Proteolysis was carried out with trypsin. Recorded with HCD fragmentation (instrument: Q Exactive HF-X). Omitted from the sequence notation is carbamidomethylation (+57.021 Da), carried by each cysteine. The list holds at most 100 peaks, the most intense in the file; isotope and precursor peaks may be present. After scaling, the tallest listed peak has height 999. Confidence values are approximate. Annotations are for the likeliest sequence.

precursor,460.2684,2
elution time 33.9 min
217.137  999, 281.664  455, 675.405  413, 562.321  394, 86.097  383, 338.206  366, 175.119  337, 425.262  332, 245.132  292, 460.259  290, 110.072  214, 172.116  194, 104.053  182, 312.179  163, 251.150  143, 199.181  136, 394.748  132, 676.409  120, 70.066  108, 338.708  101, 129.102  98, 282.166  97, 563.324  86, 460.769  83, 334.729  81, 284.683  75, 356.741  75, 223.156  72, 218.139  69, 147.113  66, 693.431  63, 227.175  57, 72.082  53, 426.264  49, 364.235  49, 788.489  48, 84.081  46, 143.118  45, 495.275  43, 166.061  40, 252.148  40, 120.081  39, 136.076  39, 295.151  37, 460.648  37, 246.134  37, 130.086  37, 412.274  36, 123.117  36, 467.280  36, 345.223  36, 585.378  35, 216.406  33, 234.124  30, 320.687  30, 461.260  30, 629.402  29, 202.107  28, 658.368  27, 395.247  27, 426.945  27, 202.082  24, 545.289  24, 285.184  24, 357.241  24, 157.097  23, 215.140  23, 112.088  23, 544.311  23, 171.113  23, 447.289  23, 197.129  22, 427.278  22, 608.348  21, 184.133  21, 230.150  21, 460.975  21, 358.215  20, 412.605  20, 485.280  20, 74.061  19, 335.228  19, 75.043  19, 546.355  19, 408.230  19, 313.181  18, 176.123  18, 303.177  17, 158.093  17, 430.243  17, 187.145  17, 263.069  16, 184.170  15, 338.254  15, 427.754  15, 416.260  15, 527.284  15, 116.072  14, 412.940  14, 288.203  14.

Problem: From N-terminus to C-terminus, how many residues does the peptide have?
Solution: It has 7 residues.

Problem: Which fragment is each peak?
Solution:
ion	m/z
y1 +R	175.119
y2 +H	312.179
y3 +L	425.262
y4 +H	562.321
y4²⁺	281.664
y5 +L	675.405
y5²⁺	338.206
y6 +I	788.489
y6²⁺	394.748
b2 +MI	245.132
b3 +L	358.215
b4 +H	495.275
y1-NH3	158.093
y2-NH3	295.151
y4-H2O	544.311
y4-NH3	545.289
a2	217.137
a4	467.280
int(IL-CO)	199.181
int(LH-CO)	223.156
int(IL)	227.175
int(LH)	251.150
int(ILH)	364.235
L/I immonium	86.097
M immonium	104.053
H immonium	110.072
R-NH3 immonium	112.088
y1+i	176.123
a2+i	218.139
b2+i	246.134
y4²⁺+i	282.166
y2+i	313.181
y5²⁺+i	338.708
y6²⁺+i	395.247
y3+i	426.264
y4+i	563.324
y5+i	676.409

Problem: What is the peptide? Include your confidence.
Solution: MILHLHR (0.99)

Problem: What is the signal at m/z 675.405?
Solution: The peak at m/z 675.405 comes from y5, that is, the last 5 residues (LHLHR), charge 1+.

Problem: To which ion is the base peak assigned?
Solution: The peak at m/z 217.137 is a2: the first 2 residues (MI), charge 1+, minus CO.